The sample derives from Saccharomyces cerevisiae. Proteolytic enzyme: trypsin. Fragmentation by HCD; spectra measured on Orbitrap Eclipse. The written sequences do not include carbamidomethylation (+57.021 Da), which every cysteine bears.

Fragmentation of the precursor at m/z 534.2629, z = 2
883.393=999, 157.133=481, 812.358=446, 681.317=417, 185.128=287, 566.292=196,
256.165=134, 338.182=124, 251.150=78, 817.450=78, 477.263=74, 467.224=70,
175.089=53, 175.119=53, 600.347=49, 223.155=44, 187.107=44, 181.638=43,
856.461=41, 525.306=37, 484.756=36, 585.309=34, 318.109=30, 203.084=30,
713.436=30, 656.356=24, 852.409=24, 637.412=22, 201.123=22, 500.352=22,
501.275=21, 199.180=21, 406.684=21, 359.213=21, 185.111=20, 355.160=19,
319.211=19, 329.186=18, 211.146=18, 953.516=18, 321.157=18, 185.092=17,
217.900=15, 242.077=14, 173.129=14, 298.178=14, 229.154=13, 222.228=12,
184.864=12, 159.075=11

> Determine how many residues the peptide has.
9 residues.

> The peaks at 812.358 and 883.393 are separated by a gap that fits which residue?
The spacing of 71.035 matches alanine (A), whose residue mass is 71.037.

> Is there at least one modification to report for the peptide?
No reportable modification.

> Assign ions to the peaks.
y1 +R = 175.119, y2 +Y = 338.182, y3 +E = 467.224, y4 +V = 566.292, y5 +D = 681.317, y6 +M = 812.358, y6++ = 406.684, y7 +A = 883.393, b2 +AL = 185.128, b3 +A = 256.165, y2-NH3 = 321.157, a2 = 157.133, int(AM-CO) = 175.089, int(AM) = 203.084, int(AMD) = 318.109

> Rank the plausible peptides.
ALAMDVEYR (near certain, 99%)

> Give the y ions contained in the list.
y1, y2, y3, y4, y5, y6 and y7.

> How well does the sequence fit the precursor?
With a calculated m/z of 534.2631, the error comes to -0.5 ppm.

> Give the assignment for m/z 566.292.
m/z 566.292 represents y4, namely the last 4 residues (VEYR), charge 1+.